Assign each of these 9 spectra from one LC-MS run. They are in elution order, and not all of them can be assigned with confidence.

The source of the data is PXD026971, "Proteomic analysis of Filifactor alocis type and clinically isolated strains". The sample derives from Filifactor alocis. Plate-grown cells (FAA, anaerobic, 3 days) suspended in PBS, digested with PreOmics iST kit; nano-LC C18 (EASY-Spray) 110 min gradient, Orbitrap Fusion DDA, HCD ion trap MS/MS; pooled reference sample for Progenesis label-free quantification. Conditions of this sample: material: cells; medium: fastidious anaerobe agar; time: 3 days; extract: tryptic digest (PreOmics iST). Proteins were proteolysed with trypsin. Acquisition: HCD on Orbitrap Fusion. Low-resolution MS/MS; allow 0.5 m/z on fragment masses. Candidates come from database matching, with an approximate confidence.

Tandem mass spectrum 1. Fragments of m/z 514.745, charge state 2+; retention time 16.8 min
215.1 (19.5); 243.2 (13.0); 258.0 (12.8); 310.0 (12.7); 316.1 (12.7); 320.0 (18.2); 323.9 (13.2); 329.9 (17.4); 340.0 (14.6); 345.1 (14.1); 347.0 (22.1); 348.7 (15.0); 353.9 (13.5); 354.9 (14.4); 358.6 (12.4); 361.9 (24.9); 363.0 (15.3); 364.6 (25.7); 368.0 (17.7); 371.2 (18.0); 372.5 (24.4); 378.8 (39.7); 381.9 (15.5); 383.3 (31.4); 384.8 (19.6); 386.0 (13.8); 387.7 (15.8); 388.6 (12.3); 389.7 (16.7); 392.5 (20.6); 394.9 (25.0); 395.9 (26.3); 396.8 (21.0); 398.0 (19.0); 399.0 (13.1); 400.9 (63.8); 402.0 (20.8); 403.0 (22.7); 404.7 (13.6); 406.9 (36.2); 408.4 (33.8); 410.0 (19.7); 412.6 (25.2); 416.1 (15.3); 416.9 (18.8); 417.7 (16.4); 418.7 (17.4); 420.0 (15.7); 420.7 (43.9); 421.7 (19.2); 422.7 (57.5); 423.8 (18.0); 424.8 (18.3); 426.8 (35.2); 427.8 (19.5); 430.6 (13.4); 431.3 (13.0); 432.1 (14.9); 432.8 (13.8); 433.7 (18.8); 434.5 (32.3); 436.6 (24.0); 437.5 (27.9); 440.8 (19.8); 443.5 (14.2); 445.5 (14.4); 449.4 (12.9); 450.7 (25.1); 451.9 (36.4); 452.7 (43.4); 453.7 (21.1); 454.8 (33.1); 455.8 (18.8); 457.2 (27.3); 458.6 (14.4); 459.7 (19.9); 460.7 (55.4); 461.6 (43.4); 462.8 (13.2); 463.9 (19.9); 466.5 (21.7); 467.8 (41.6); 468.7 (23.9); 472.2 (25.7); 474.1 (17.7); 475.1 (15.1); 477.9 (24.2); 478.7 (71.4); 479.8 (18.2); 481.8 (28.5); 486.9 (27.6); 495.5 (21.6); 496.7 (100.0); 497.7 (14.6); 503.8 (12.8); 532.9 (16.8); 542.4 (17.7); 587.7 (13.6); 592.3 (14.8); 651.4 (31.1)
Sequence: unassigned

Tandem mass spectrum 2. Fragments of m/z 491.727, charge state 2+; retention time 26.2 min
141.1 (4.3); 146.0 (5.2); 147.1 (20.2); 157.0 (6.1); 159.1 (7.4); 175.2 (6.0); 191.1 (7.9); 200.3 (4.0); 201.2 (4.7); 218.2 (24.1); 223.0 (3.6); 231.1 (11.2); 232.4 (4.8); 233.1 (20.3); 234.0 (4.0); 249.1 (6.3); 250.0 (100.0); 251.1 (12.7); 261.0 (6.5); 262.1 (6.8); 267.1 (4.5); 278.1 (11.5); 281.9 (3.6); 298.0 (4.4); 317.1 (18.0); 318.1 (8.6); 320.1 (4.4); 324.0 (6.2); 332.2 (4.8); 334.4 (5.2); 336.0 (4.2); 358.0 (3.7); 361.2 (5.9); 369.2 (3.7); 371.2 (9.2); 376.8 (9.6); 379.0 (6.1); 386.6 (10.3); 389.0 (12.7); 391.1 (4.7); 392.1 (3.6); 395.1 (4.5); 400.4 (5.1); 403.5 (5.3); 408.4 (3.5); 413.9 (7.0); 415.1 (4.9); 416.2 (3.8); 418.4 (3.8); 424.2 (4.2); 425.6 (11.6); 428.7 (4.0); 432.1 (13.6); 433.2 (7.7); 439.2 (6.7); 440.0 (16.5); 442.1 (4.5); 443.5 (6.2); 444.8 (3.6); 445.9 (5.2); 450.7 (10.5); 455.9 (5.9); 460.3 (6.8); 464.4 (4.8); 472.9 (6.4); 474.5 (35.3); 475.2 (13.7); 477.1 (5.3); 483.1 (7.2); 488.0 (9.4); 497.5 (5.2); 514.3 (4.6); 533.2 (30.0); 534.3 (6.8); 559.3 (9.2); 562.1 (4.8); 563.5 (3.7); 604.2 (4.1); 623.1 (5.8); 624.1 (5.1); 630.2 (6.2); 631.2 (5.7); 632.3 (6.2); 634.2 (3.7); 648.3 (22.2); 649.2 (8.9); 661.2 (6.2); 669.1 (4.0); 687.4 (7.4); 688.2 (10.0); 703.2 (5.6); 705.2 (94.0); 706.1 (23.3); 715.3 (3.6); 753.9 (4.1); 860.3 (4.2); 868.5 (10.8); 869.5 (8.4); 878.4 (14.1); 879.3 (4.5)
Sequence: NYGDTDVAK (near certain)
Peak identities: y_1 at 147.1, y_2 at 218.2, y_3 at 317.1, y_5 at 533.2, y_6 at 648.3, y_7 at 705.2, b_2 at 278.1, y_6-18 at 630.2, y_7-17 at 688.2, b_2-17 at 261.0, a_2 at 250.0, y_4 or b_4-18 at 432.1, y_5 M+1 at 534.3, y_7 M+1 at 706.1

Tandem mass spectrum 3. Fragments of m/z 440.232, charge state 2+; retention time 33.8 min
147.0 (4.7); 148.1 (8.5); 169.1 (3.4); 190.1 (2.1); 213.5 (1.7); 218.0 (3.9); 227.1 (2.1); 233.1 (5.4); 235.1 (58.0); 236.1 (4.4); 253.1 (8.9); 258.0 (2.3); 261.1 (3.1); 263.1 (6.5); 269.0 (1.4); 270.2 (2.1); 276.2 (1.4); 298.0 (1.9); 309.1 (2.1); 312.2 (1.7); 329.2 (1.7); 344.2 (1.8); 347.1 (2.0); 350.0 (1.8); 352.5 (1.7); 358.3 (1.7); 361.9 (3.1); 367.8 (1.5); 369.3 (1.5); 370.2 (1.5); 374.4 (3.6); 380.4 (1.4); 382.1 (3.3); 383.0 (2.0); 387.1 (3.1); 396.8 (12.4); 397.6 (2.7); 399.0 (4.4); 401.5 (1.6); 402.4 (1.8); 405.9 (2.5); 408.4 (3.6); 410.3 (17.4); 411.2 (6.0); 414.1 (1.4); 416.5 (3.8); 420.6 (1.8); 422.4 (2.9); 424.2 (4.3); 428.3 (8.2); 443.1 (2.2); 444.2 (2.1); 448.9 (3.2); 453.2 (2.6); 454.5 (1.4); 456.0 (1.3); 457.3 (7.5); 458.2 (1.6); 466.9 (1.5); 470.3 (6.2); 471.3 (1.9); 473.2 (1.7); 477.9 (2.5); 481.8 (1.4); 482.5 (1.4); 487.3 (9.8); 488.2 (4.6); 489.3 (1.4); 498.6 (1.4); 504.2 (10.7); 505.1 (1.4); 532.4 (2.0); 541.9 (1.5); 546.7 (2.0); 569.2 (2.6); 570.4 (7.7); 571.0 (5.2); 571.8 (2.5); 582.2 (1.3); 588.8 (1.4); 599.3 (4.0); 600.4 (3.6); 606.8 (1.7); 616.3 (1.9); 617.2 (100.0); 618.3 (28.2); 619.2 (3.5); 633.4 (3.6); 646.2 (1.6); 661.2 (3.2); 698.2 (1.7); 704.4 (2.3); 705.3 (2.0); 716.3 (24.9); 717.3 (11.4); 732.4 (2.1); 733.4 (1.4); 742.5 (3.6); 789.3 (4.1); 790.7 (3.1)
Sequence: YVIREAE (very likely)
Peak identities: y_1 at 148.1, y_4 at 504.2, y_4^2 at 253.1, y_5 at 617.2, y_6 at 716.3, b_2 at 263.1, b_4 at 532.4, b_6 at 732.4, y_4-17 at 487.3, y_5-18 at 599.3, a_2 at 235.1, a_6 at 704.4, y_4 M+1 at 505.1, y_5 M+1 at 618.3, y_6 M+1 at 717.3

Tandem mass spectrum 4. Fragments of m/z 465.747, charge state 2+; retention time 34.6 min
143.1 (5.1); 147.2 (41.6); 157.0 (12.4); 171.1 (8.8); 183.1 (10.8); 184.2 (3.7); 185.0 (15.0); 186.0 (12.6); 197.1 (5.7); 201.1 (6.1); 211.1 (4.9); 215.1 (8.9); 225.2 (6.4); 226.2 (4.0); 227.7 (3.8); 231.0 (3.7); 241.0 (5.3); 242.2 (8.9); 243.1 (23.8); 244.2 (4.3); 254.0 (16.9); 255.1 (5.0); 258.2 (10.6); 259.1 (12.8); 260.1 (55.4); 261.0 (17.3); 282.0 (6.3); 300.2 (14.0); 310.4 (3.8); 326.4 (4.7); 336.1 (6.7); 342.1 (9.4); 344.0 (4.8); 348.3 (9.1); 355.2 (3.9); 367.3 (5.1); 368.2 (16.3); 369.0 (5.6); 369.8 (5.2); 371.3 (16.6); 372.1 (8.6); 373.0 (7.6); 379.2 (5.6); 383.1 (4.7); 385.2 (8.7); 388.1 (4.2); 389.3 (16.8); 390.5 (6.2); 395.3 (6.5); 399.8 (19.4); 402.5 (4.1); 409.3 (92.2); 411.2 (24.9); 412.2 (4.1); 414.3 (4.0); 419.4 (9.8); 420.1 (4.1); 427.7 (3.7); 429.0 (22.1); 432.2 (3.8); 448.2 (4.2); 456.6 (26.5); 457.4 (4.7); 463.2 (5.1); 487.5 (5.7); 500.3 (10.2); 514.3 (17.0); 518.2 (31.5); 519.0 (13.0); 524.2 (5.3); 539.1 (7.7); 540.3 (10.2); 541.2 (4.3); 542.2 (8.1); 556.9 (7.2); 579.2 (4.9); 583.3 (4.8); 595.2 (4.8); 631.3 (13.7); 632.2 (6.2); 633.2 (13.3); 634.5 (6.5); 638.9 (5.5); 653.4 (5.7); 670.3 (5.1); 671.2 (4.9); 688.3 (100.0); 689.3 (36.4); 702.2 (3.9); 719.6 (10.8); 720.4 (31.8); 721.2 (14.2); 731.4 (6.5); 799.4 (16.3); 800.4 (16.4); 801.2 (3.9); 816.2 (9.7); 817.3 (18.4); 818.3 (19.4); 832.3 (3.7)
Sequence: GGQGIEELK (near certain)
Peak identities: y_1 at 147.2, y_2 at 260.1, y_3 at 389.3, y_4 at 518.2, y_5 at 631.3, y_6 at 688.3, b_3 at 243.1, b_4 at 300.2, b_6 at 542.2, y_2-18 at 242.2, y_3-18 at 371.3, y_4-18 at 500.3, y_6-18 at 670.3, y_7-17 at 799.4, b_3-18 at 225.2, b_6-18 at 524.2, a_3 at 215.1, prec-18^2 at 456.6, y_3 M+1 at 390.5, y_5 M+1 at 632.2, y_6 M+1 at 689.3

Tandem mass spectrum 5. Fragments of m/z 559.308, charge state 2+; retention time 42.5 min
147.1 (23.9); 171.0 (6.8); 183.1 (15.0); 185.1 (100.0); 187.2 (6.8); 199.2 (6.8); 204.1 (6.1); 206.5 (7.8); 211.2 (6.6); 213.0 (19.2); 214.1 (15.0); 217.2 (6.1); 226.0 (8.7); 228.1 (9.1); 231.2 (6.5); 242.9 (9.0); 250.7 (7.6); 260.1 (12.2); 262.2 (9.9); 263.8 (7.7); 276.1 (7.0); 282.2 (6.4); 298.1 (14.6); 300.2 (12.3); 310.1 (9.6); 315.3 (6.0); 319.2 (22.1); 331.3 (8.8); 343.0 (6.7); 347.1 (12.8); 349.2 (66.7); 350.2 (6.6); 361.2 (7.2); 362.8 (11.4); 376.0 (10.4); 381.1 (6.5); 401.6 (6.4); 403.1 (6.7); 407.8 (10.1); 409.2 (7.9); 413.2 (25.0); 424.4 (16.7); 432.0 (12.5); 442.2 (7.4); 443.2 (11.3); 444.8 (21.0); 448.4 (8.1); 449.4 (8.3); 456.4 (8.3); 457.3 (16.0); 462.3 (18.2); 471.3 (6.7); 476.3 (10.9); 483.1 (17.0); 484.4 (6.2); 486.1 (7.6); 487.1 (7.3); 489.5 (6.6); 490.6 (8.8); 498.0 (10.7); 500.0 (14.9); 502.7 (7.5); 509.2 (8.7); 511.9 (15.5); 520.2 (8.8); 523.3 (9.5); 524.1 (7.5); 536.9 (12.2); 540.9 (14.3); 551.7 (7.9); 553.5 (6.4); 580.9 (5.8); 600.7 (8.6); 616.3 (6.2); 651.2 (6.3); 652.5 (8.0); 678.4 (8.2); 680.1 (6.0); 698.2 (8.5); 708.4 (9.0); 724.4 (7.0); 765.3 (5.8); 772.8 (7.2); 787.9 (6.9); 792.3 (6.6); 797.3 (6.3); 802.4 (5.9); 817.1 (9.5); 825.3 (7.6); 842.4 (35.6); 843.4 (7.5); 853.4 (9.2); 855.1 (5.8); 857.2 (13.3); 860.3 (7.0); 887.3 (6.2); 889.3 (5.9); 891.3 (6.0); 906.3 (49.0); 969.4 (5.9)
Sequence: no confident match

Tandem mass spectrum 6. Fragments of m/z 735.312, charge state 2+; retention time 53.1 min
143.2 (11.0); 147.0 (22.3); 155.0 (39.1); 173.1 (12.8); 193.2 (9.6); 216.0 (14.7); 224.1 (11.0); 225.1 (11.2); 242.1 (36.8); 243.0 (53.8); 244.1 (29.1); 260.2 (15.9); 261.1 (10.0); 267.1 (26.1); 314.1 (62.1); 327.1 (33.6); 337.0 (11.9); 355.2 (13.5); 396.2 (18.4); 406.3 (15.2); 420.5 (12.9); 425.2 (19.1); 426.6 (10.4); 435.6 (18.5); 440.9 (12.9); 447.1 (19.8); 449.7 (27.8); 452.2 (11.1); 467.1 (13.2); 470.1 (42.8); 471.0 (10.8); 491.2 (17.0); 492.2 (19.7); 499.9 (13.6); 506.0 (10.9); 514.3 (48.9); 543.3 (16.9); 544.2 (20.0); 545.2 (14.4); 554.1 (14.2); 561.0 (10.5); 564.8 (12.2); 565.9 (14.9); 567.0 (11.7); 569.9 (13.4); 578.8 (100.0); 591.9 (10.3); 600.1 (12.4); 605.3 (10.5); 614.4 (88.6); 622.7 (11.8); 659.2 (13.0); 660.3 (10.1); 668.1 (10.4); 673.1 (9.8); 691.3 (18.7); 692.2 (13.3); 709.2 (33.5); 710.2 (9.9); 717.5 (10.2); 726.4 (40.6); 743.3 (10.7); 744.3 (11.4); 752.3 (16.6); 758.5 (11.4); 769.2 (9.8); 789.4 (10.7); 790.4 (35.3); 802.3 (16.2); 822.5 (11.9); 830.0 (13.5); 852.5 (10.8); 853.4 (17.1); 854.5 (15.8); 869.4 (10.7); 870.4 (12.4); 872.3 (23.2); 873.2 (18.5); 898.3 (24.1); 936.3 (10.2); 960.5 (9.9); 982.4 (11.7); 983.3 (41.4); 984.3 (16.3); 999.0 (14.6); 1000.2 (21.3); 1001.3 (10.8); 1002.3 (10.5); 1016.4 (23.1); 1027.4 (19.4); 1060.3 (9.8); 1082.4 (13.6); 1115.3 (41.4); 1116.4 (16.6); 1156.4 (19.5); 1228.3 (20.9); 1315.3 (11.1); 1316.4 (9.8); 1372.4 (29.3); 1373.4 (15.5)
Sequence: no peptide assigned

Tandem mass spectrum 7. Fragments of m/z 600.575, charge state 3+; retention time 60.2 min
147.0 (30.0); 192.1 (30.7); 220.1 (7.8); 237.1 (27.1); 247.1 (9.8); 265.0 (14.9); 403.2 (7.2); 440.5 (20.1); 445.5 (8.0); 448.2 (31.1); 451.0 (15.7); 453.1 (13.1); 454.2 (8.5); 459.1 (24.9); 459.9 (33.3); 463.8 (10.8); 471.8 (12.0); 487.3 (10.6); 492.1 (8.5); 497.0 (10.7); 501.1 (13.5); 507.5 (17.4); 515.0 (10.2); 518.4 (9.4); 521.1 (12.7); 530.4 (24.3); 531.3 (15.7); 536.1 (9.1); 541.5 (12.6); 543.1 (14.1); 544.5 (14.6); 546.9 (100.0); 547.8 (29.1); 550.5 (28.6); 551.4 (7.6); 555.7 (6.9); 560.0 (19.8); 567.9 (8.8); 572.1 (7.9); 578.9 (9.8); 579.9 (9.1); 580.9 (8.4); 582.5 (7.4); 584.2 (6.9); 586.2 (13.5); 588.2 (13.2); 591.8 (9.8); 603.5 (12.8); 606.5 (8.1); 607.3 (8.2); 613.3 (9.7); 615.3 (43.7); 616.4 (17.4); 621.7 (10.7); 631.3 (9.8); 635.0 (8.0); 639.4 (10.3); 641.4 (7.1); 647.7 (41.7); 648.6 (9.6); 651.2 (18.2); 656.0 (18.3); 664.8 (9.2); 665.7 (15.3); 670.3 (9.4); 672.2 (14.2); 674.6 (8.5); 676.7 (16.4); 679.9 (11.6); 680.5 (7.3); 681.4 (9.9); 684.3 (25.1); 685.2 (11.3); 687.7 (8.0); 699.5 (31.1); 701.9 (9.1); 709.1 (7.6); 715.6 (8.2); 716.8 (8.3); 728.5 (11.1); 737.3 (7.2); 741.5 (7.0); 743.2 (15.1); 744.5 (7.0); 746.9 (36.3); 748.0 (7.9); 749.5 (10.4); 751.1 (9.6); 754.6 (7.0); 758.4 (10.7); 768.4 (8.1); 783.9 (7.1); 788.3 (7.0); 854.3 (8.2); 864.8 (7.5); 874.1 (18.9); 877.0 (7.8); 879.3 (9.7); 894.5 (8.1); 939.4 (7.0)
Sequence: no reliable match

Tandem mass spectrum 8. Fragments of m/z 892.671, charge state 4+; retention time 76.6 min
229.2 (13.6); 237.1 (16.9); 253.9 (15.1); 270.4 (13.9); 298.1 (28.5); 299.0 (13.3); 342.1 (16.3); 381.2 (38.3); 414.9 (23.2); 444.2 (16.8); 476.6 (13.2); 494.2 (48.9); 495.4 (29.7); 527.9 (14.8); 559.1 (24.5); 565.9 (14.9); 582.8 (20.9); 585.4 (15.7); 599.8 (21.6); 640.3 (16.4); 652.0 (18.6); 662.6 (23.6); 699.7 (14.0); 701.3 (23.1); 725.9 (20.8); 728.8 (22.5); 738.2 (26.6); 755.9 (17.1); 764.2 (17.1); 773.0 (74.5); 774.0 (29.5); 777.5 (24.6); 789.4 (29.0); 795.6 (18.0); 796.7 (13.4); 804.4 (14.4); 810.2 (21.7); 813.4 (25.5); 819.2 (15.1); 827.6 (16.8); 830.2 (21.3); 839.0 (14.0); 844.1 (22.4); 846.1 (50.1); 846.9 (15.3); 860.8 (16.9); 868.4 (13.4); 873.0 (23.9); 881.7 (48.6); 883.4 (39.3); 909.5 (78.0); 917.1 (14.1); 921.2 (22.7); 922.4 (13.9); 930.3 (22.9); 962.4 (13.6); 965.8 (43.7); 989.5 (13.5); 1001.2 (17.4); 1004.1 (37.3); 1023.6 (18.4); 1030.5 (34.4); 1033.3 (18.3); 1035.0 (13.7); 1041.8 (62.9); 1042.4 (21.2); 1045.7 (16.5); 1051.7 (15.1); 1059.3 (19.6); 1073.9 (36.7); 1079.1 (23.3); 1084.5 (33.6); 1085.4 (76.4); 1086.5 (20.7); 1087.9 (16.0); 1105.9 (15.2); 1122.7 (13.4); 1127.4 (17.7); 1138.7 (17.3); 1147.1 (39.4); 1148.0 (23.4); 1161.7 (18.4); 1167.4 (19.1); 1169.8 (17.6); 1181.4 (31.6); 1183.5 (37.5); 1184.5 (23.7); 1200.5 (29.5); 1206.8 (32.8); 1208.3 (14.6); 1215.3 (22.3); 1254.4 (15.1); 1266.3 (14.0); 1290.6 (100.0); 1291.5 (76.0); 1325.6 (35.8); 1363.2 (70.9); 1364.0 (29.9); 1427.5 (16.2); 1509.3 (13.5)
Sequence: no peptide assigned

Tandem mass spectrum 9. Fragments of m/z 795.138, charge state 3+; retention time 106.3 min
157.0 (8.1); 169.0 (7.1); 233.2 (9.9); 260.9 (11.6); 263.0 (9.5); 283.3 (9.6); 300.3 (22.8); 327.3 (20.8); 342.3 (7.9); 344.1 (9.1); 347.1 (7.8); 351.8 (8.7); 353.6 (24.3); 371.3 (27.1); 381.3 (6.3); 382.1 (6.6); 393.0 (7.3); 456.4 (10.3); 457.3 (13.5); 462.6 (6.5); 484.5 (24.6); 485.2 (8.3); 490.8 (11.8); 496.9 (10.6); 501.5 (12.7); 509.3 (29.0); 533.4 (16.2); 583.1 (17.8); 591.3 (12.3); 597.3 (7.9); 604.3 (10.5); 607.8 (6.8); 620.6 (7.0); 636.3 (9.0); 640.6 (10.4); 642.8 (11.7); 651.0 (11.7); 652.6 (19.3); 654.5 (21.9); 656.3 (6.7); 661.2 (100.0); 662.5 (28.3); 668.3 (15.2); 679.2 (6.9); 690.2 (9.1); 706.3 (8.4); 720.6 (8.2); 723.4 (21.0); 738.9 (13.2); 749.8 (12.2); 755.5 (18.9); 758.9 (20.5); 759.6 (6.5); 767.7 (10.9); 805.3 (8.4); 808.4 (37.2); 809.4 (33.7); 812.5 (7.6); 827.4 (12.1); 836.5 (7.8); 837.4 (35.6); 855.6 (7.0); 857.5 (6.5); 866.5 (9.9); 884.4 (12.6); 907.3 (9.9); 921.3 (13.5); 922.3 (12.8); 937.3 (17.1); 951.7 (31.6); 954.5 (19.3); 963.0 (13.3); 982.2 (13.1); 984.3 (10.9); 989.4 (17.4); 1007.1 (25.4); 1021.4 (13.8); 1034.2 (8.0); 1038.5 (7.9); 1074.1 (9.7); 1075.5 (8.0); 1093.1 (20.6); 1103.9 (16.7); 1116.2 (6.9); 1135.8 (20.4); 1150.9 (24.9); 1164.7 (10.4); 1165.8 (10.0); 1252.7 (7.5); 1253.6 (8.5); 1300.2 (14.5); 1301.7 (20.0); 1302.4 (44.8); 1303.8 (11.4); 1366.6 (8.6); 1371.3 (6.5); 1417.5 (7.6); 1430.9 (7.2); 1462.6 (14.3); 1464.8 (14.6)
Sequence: SIVAIIEEVKPAIVLFGATSIGR (near certain)
Peak identities: y_5 at 533.4, y_6 at 604.3, y_7 at 661.2, y_8 at 808.4, y_9 at 921.3, y_13 at 1301.7, y_19^2 at 1007.1, b_3 at 300.3, b_4 at 371.3, b_6 at 597.3, b_8 at 855.6, b_9 at 954.5, y_1-18 at 157.0, b_8-18 at 837.4